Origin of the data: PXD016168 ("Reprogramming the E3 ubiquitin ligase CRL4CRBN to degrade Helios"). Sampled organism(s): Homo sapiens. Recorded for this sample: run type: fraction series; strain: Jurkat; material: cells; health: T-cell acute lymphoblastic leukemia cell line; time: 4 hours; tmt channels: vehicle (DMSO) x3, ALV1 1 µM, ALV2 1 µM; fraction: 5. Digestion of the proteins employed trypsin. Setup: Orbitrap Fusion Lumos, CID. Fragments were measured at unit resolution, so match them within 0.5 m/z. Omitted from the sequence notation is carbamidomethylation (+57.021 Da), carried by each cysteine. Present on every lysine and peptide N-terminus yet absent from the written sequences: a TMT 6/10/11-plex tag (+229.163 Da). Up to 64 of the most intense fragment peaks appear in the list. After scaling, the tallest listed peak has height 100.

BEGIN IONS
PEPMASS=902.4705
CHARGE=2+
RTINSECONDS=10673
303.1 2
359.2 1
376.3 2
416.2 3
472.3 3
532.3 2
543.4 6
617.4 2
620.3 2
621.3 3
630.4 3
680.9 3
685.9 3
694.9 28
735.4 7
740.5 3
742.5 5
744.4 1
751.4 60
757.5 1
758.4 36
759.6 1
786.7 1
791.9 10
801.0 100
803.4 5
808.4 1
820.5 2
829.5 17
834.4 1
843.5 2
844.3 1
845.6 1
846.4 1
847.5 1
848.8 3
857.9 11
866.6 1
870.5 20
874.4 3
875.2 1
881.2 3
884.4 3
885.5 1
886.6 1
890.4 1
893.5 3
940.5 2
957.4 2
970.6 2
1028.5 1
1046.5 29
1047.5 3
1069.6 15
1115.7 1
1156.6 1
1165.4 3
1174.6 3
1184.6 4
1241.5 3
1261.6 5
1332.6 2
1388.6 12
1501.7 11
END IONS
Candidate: ELASQPDVDGFLVGGA - near certain
Elemental formula: C77[13C]4H127N18[15N]O27
Calculated mass: 1802.9253 Da
Protein: Triosephosphate isomerase (TPI1, P60174)
Protein positions: 220-235
Precursor neutral mass: 1802.926 Da
Specificity: one end was not made by the enzyme
Residues the ladder does not order: E1-L2, P6-V8, V13-A16
Ion assignments:
y4 303.1
y5 416.2
b2 472.3
b3 543.4
y7 620.3
b4 630.4
y8 735.4
b5-H2O 740.5
b5 758.4
b5 isotope 759.6
precursor-H2O++ 893.5
y11 1046.5
y11 isotope 1047.5
b8 1069.6
y12 1174.6
b9 1184.6
b10 1241.5
y13 1261.6
y14 1332.6
b11 1388.6
b12 1501.7